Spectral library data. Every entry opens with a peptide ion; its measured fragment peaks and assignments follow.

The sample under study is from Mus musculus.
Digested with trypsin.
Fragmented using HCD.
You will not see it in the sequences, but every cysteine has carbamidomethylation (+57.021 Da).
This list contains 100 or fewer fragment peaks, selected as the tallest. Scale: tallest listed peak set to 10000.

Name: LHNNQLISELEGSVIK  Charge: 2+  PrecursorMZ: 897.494
925.547 = 10000
400.267 = 8008
251.150 = 4768 b2
888.486 = 2034 prec-H2O++
175.119 = 1854
1380.766 = 1842
1437.800 = 1818
129.103 = 1816 y1-H2O
147.113 = 1813 y1
961.523 = 1699 y9
396.188 = 1654
1543.835 = 1605 y14
343.143 = 1512
851.409 = 1472
243.109 = 1414
166.061 = 1395
887.989 = 1316
1152.680 = 1271
1038.635 = 1238
1074.600 = 1212 y10
602.326 = 1210
720.388 = 1095 b6
234.123 = 1069
186.088 = 988
513.250 = 974
400.166 = 971
311.171 = 953
1187.688 = 934 y11
260.198 = 922 y2
130.087 = 919 y1-NH3
136.076 = 883
833.469 = 849 b7
503.318 = 804 y5
607.292 = 802 b5
365.193 = 798 b3
223.156 = 786 a2
840.948 = 779 y15++
1429.783 = 745 y13
493.240 = 730
1375.704 = 674
777.392 = 674
242.150 = 656
197.129 = 617
456.228 = 607
745.443 = 603 y7
632.358 = 594 y6
214.155 = 580
703.353 = 548 b6-NH3
338.182 = 541
590.269 = 515 b5-NH3
356.193 = 508 NQL internal
339.166 = 494
738.333 = 490
1250.592 = 482
832.428 = 479 y15-NH3++
310.187 = 470
548.284 = 466
850.425 = 460
1092.573 = 450
479.239 = 443 b4
328.199 = 441
368.193 = 441
624.284 = 438
252.109 = 434
485.255 = 426
395.202 = 425
383.240 = 418
874.469 = 412
1049.541 = 403 b9
215.139 = 400
737.339 = 396
496.219 = 394
715.409 = 394 y13++
402.235 = 392
155.081 = 388
216.098 = 388
357.151 = 386 NNQ internal
234.145 = 385
1163.624 = 382
178.134 = 381
225.099 = 373
1138.625 = 368
1137.614 = 367
374.241 = 365
907.531 = 361
261.156 = 355
562.269 = 346
243.132 = 293
201.123 = 233
690.358 = 229
732.469 = 226
226.082 = 226
159.092 = 226
133.043 = 223
1283.715 = 222
229.098 = 220
880.455 = 217
879.479 = 211
198.088 = 203
400.320 = 202
Probability correct: 99%

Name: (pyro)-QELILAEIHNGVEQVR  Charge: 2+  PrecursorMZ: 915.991
467.251 = 10000 b4
938.481 = 9189 y8
1251.647 = 7783 y11
244.166 = 7773
801.422 = 5474 y7
439.256 = 5420 a4
1180.609 = 5269 y10
580.335 = 4854 b5
354.166 = 4468 b3
1051.565 = 4431 y9
1364.730 = 4294 y12
687.380 = 2930 y6
651.373 = 2522 b6
131.118 = 2458
129.103 = 2363
274.123 = 2184
175.119 = 2111 y1
147.113 = 1790
682.868 = 1768 y12++
469.745 = 1715 y8++
405.108 = 1594
626.327 = 1591 y11++
226.155 = 1478
290.080 = 1407
314.172 = 1406 LAE internal
402.246 = 1326 y3
531.288 = 1283 y4
169.097 = 1143
199.181 = 1111 LI-CO internal
326.172 = 1100 a3
133.043 = 941
199.071 = 922
185.129 = 915 LA internal
257.096 = 907
921.458 = 905 y8-NH3
262.085 = 903
157.134 = 897 LA-CO internal
246.128 = 859
784.396 = 834 y7-NH3
526.288 = 828 y9++
780.419 = 826 b7
173.129 = 807
183.113 = 787
130.087 = 786
1209.622 = 695
1454.745 = 673
1234.622 = 669 y11-NH3
227.176 = 643 LI internal
590.810 = 602 y10++
1162.599 = 598 y10-H2O
136.076 = 576
1163.588 = 551 y10-NH3
1030.561 = 551 b9
325.186 = 536
251.150 = 525 IH internal
907.481 = 509 prec-NH3++
427.255 = 508 ILAE internal
1453.746 = 505
197.129 = 503
581.803 = 499 y10-H2O++
201.124 = 489
217.082 = 486
1539.837 = 484
330.168 = 478
1567.826 = 473
357.251 = 468
274.188 = 458 y2
739.409 = 457 y13++
1340.688 = 453
401.130 = 450
215.139 = 448 EL-CO internal
1566.846 = 438
1034.541 = 430 y9-NH3
1323.709 = 424
358.209 = 414
312.155 = 414
1144.613 = 403
1138.676 = 396
211.145 = 392
139.075 = 391
1426.745 = 384
183.150 = 380
893.502 = 370 b8
1697.915 = 368
1477.834 = 367
630.356 = 365 y5
1322.708 = 365
492.139 = 364
906.988 = 357 prec-H2O++
1096.542 = 355
1425.757 = 354
952.523 = 349
201.087 = 349 AE internal
251.121 = 343
674.357 = 343 y12-NH3++
243.134 = 342 EL internal
159.091 = 339
383.119 = 338
141.102 = 338
1309.604 = 337
Probability correct: 99%

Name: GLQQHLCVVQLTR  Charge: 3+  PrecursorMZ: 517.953
143.118 = 10000 a2
129.103 = 5757
147.113 = 4968
875.478 = 4341 y7
175.120 = 4270 y1
762.444 = 4128
131.082 = 3838
130.087 = 3579
616.382 = 3523 y5
110.072 = 3254 immonium H
120.081 = 3127
661.399 = 3047
114.055 = 2971
171.113 = 2415 b2
389.251 = 2393 y3
920.500 = 2346
157.134 = 2327
136.076 = 2200
451.755 = 2114
660.390 = 2106
682.365 = 1953 y11-H2O++
988.565 = 1952 y8
761.446 = 1851
185.129 = 1821
171.077 = 1768
226.120 = 1656
317.221 = 1656
377.156 = 1602
283.178 = 1589
715.454 = 1508 y6
559.346 = 1431
442.754 = 1237
254.114 = 944
159.077 = 933
272.126 = 903
1125.629 = 885 y9
215.139 = 880
837.407 = 856 b7
115.087 = 853
414.277 = 851
199.181 = 840
500.285 = 833 y4-NH3
447.265 = 826
249.100 = 822
677.368 = 804 b6
683.358 = 795
185.093 = 788
515.326 = 764
615.325 = 740
499.273 = 739
173.129 = 731
113.071 = 729
201.124 = 722
657.330 = 717
902.507 = 693
508.283 = 681
407.254 = 679
674.344 = 668
520.315 = 663
141.066 = 656
446.260 = 637
563.812 = 635 y9++ iso1
258.146 = 611
239.115 = 610
720.405 = 594
214.121 = 588
355.162 = 587
183.150 = 583
727.390 = 570
211.119 = 568
175.107 = 568
227.174 = 565
272.172 = 564
185.166 = 554
260.197 = 553
650.272 = 550
251.151 = 550
414.232 = 547
201.087 = 544
444.296 = 529
300.155 = 518
563.313 = 513 y9++
228.134 = 500
242.151 = 499
726.431 = 493
443.246 = 465
242.113 = 463
173.092 = 448
398.220 = 446
159.115 = 434
155.081 = 434
259.140 = 426 y2-NH3
158.092 = 418 y1-NH3
438.196 = 417
211.142 = 416
225.186 = 414
165.576 = 408
529.348 = 407
451.256 = 396
169.135 = 391
Probability correct: 99%

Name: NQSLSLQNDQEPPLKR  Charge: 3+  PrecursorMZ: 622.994
610.404 = 10000 y5
717.390 = 4402
832.416 = 4302
243.109 = 3796 b2
132.077 = 3748
175.119 = 3704 y1
226.082 = 2996 b2-NH3
173.129 = 2827
159.113 = 2588
235.108 = 2505
242.150 = 2461
931.484 = 2338
315.166 = 2292
129.103 = 2122
791.836 = 2068
1096.576 = 2024 y9
652.790 = 2000
710.302 = 1881
867.502 = 1830 y7
201.124 = 1776
187.108 = 1642
136.076 = 1627
1003.501 = 1578
604.307 = 1576 y10-NH3++
812.935 = 1534 y14++
712.878 = 1510 y12++
558.248 = 1509
147.113 = 1445
209.056 = 1422
739.449 = 1407 y6
143.118 = 1405
305.705 = 1404 y5++
513.354 = 1399 y4
521.271 = 1309
312.130 = 1279 b3-H2O
200.139 = 1262 y3-NH3++
978.433 = 1220
612.822 = 1188 y10++
833.443 = 1182
702.802 = 1171
1224.634 = 1141 y10
270.145 = 989 SLS-H2O internal
1059.548 = 974
171.113 = 966
982.535 = 963 y8
131.118 = 956
589.337 = 955
183.113 = 942
169.133 = 941
295.104 = 936
436.297 = 933
288.204 = 930
130.087 = 918
225.123 = 915
184.072 = 902
228.134 = 898
868.521 = 895
713.389 = 892
379.202 = 873
214.119 = 853
578.279 = 842
603.815 = 822 y10-H2O++
573.352 = 804
358.136 = 786 QND internal
848.374 = 785
343.161 = 784
303.214 = 769 y2
704.367 = 760 y12-NH3++
263.103 = 726
565.779 = 720
548.790 = 690 y9++
288.155 = 685 SLS internal
802.865 = 684
181.061 = 678
592.771 = 676
559.302 = 669
296.088 = 657
669.362 = 644 y11++
1115.504 = 636
129.066 = 632
198.088 = 629
448.283 = 619
850.485 = 605 y7-NH3
330.141 = 604 b3
244.166 = 598
197.129 = 595
375.243 = 571
454.196 = 567
660.365 = 562 y11-H2O++
249.160 = 558
769.425 = 547 y13++
346.139 = 546
772.414 = 543
518.294 = 529
343.209 = 525
225.099 = 522 b2-H2O
560.316 = 520
699.375 = 515
230.078 = 513
261.156 = 498
Probability correct: 99%

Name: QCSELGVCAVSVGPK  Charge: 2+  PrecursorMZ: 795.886
186.087 = 10000
973.515 = 6678 y10
333.156 = 5460
817.424 = 5115 y8
301.187 = 4645 y3
786.882 = 4398 prec-H2O++
289.097 = 4286 b2
903.469 = 4058
487.288 = 3502 y5
129.103 = 3044 y1-H2O
1016.552 = 2701
120.081 = 2617
169.061 = 2459
217.082 = 2421
1302.675 = 2313 y13
242.150 = 2273
1086.608 = 2170 y11
129.066 = 2110
359.102 = 2109 b3-NH3
288.160 = 2076
175.119 = 2013
525.319 = 2007
147.113 = 1998 y1
272.071 = 1994 b2-NH3
470.134 = 1976
1127.591 = 1924
110.072 = 1921
199.072 = 1866
757.361 = 1842
226.119 = 1802
916.494 = 1729 y9
133.043 = 1726 immonium C(cam)
244.166 = 1592 y2
483.275 = 1575
533.289 = 1544
146.093 = 1483
233.165 = 1478
488.151 = 1463
487.164 = 1401 b4-H2O
261.160 = 1340
688.378 = 1327
1144.621 = 1288
389.218 = 1281
1257.703 = 1246
657.398 = 1215 y7
400.255 = 1201 y4
482.273 = 1135
251.150 = 1121
169.097 = 1092
644.282 = 1086
586.356 = 1082 y6
271.086 = 1005 b2-H2O
199.108 = 995
130.087 = 973 y1-NH3
1145.610 = 973
341.093 = 971
379.127 = 932
778.368 = 923
371.177 = 898
266.126 = 865
311.174 = 860
260.199 = 853
442.216 = 843
243.092 = 838
868.417 = 835
402.184 = 824
166.087 = 811
268.094 = 804
244.077 = 795
331.146 = 783 VCA internal
254.151 = 781 VGP internal
388.259 = 776
371.231 = 771
537.216 = 766
998.532 = 764
564.301 = 762
613.285 = 760
316.132 = 721
390.147 = 720
141.103 = 711
370.247 = 706
136.076 = 703
223.156 = 703
1126.623 = 695
799.420 = 690 y8-H2O
300.140 = 682
505.175 = 680 b4
556.258 = 668
530.246 = 666
816.426 = 662
250.083 = 651
446.244 = 635
870.453 = 635
555.225 = 622
363.180 = 618
740.353 = 617
429.188 = 616
388.168 = 603 GVCA internal
377.183 = 598
259.178 = 596
Probability correct: 99%